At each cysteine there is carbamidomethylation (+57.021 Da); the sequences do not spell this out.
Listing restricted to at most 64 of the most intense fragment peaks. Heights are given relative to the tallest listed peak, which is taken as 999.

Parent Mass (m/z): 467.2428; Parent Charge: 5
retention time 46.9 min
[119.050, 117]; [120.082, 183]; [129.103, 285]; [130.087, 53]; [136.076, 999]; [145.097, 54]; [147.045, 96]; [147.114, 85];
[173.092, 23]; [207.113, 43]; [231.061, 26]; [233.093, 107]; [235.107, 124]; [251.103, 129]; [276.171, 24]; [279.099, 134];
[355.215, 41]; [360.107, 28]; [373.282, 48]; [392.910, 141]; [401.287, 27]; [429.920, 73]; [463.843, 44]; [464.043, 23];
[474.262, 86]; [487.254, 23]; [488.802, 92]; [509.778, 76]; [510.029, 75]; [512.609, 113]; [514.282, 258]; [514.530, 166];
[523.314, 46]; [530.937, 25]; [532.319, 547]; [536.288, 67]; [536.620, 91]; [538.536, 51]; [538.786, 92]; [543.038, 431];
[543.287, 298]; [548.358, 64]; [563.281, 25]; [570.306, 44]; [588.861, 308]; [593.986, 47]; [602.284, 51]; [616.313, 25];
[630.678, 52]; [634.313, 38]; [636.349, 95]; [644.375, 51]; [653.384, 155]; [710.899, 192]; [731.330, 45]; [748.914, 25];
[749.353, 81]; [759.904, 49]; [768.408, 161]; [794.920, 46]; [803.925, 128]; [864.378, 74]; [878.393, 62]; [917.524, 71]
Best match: YDFKATADDELSFKRGDILK (confidence 0.99)
Elemental formula: C105H162N26O34 | Precursor mass error: +1.3 ppm | Share of listed intensity explained: 64% | Bonds covered: 11 of 19 | Protein match: Growth factor receptor-bound protein 2 (GRB2, P62993) | Protein's organism: Homo sapiens | Measured neutral mass: 2331.178 Da
Peak labels:
147.11,y1 +K
373.28,y3 +IL
488.80,y8++
532.32,y9++ +S
355.22,y9+++
588.86,y10++ +L
392.91,y10+++
653.38,y11++ +E
710.90,y12++ +D
474.26,y12+++
768.41,y13++ +D
512.61,y13+++
803.93,y14++ +A
536.29,y14+++
636.35,y17+++ +KAT
279.10,b2 +YD
129.10,y1-H2O
130.09,y1-NH3
523.31,y9-H2O++
644.38,y11-H2O++
759.90,y13-NH3++
794.92,y14-H2O++
251.10,a2
463.84,precursor-NH3^5
145.10,internal-AT-CO
173.09,internal-AT
207.11,internal-SF-CO
231.06,internal-DD
235.11,internal-SF
276.17,internal-FK
360.11,internal-DDE
120.08,imm(F)
136.08,imm(Y)
464.04,precursor-NH3^5 13C
536.62,y14+++ 13C

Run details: The sample was prepared from Homo sapiens. The sample was digested using trypsin. The technique used to fragment the peptides was HCD.